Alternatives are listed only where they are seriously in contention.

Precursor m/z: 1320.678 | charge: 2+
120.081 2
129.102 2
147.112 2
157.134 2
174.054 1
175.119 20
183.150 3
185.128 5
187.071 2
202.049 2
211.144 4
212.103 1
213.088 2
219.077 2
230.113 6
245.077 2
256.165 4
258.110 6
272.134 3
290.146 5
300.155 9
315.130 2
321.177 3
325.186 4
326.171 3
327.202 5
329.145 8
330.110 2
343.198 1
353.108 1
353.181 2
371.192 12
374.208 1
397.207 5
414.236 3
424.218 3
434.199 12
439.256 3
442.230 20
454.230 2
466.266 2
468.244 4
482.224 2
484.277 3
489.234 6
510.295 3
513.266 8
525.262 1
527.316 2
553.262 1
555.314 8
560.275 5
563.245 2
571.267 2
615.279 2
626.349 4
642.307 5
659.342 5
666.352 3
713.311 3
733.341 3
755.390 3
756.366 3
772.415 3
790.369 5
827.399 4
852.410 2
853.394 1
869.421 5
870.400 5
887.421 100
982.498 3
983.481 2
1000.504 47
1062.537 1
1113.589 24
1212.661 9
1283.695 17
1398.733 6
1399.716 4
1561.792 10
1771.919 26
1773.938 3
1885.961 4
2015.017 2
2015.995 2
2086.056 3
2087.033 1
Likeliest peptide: ALDAALAENPIYDAVILPGGLEGSDR, 0.99
Modified residues: none | Chemical formula: C116H186N30O40 | Backbone bonds with an ion: 21 of 25 | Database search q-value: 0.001 | Observed mass: 2639.341 Da
Labelled peaks:
157.134,a2
175.119,y1
183.150,internal PI-CO
185.128,b2
187.071,internal DA
211.144,internal PI
212.103,internal NP
256.165,internal AAL
258.110,internal DAA
272.134,y2-H2O
290.146,y2
300.155,b3
315.130,internal AEN
325.186,internal NPI
327.202,internal AALA
343.198,a4
353.181,b4-H2O
371.192,b4
374.208,internal PIY
414.236,a5
424.218,b5-H2O
434.199,y4
442.230,b5
454.230,internal ENPI
489.234,internal PIYD
527.316,a6
555.314,b6
560.275,internal PIYDA
563.245,y5
626.349,b7
659.342,internal PIYDAV
733.341,y7
755.390,b8
790.369,y8
852.410,b9-NH3
870.400,y9-NH3
887.421,y9
982.498,y10-H2O
983.481,y10-NH3
1000.504,y10
1062.537,b11-NH3
1113.589,y11
1212.661,y12
1283.695,y13
1398.733,y14
1561.792,y15
1771.919,y17
1885.961,y18
2015.017,y19
2086.056,y20

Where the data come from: The study's record names Spodoptera frugiperda and Trichoplusia ni. Recorded for this sample: strain: Sf21; material: cells; extract: tryptic peptides, high pH reversed-phase prefractionated; method: MaxQuant Andromeda peak list, HCD FTMS. Cleaved with trypsin. Fragment m/z values are singly charged equivalents where a charge could be assigned, and as recorded otherwise.